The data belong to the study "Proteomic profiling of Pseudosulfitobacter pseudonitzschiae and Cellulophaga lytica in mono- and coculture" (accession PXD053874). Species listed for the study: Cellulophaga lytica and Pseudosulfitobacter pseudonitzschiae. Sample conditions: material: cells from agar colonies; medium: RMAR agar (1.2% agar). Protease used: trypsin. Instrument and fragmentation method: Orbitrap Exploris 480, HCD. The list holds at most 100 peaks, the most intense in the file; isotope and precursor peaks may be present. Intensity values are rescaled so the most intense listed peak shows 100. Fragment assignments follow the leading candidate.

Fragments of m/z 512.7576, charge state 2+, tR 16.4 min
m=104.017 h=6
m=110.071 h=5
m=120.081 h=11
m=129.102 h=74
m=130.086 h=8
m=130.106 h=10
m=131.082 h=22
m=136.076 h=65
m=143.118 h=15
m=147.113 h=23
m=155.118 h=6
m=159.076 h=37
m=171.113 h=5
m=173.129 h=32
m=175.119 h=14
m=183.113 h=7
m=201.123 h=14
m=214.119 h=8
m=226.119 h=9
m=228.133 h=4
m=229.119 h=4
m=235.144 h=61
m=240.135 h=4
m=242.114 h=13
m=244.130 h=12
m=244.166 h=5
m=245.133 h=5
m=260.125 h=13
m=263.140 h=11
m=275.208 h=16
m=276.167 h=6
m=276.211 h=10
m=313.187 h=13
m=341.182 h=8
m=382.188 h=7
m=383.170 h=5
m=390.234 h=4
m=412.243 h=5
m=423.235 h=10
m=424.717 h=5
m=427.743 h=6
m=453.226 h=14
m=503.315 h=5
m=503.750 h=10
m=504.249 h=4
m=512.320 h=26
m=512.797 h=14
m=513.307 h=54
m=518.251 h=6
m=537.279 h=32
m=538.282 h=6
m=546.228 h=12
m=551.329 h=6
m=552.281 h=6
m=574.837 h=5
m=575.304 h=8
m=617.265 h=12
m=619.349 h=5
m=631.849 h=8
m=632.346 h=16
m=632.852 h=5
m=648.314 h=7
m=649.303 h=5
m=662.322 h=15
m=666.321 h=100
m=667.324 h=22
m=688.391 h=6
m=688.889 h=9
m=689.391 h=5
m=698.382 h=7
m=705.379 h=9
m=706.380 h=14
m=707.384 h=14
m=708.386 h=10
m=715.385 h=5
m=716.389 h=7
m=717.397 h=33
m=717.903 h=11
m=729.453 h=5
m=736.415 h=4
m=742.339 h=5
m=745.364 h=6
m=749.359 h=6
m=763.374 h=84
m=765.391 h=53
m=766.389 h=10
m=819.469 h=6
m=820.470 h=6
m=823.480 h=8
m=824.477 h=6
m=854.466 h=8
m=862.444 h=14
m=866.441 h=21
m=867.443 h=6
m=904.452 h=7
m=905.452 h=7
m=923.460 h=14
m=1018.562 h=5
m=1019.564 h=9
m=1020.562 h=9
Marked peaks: y1 +R (175.119), y2 +T (276.167), y3 +F (423.235), y4 +N (537.279), y5 +E (666.321), y6 +V (765.391), y7 +T (866.441), y8 +G (923.460), b2 +TG (159.076), b3 +T (260.125), y5-H2O (648.314), y7-H2O^2 (424.717), y8-H2O^2 (453.226), b3-H2O (242.114), b4-H2O (341.182), a2 (131.082), prec-H2O^2 (503.750), imm(F) (120.081), prec-H2O^2+i (504.249), y4+i (538.282), y5+i (667.324), y6+i (766.389), y7+i (867.443)
Peptide candidates:
1. TGTVENFTR (99%)
Modified residues: none
Error: +2.1 ppm
Explained intensity: 31%
Backbone bonds with an ion: 8 of 8
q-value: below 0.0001
Precursor neutral mass: 1023.501 Da